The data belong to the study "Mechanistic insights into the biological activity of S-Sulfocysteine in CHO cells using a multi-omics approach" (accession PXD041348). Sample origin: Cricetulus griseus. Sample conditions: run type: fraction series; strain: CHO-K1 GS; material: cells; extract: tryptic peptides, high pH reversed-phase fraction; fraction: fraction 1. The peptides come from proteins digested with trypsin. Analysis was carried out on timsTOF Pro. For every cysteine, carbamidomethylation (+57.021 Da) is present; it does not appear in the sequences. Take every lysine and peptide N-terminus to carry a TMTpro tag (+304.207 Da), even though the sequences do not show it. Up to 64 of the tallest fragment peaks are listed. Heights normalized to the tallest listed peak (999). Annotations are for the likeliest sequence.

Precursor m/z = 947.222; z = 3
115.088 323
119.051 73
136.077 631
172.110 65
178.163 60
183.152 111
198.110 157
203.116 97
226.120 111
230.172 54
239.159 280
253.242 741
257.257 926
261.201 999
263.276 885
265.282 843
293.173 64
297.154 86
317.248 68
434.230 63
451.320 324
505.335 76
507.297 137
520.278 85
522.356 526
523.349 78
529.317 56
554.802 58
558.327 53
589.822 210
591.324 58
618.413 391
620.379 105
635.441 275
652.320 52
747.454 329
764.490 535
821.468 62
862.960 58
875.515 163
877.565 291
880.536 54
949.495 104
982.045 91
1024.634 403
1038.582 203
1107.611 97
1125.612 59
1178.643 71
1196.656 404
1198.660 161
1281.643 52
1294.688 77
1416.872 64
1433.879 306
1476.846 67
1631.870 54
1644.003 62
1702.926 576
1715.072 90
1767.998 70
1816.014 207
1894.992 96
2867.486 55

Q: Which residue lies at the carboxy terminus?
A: That is lysine (K).

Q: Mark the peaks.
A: y1 +K (451.320) | y2 +A (522.356) | y3 +L (635.441) | y4 +E (764.490) | y5 +L (877.565) | y6 +F (1024.634) | y10 (1433.879) | y12 +PL (1644.003) | b2 +SL (505.335) | b3 +I (618.413) | b4 +E (747.454) | b5 +Q (875.515) | b6 +Y (1038.582) | b7 +S (1125.612) | b8 +A (1196.656) | b13 (1702.926) | b14 +I (1816.014) | b7-18 (1107.611) | b8-18 (1178.643) | PQ internal (226.120) | PQA internal (297.154) | PLPQAI internal (620.379) | immonium Y (136.077)

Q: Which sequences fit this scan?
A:
- SLIEQYSAPLPQAIFLELAK	99%

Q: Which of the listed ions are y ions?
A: y1, y2, y3, y4, y5, y6, y10 and y12.